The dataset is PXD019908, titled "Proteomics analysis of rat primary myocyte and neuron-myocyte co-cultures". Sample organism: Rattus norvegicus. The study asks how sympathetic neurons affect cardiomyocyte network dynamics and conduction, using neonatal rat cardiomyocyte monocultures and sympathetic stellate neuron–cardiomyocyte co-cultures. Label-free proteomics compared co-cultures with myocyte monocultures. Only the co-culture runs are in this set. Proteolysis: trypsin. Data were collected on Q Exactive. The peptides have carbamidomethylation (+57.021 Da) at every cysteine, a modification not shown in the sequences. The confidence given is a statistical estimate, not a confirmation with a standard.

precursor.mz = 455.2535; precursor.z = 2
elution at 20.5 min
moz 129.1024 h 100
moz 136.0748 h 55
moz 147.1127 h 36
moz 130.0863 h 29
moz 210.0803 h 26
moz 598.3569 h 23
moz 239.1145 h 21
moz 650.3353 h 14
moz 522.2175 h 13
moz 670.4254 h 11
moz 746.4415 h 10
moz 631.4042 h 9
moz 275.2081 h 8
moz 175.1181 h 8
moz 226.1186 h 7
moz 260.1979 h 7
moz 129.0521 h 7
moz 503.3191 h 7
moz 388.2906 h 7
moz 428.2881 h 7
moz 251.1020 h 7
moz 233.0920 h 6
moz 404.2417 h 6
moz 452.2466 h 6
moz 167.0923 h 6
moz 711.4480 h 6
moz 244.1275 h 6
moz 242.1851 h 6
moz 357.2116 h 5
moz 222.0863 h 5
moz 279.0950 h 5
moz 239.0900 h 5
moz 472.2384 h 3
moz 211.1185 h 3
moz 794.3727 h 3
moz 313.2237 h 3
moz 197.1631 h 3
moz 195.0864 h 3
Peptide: YDKDIKK (prob. 99%)
Modified residues: none | Formula: C41H68N10O13 | Mass error: -4.7 ppm | Explained intensity: 60% | Backbone bonds with an ion: 6 of 6 | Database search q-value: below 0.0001 | Protein: Translocation protein SEC62 (Sec62, Q7TP42) | Position in protein: 309-315 | Organism: Rattus norvegicus | Residues whose order the peaks leave open: none
Explained peaks: 129.1024 [y1-H2O], 136.0748 [immonium Y], 147.1127 [y1], 130.0863 [y1-NH3], 522.2175 [b4], 746.4415 [y6], 631.4042 [y5], 275.2081 [y2], 503.3191 [y4], 388.2906 [y3], 251.1020 [a2], 357.2116 [internal KDI], 279.0950 [b2], 472.2384 [internal DKDI]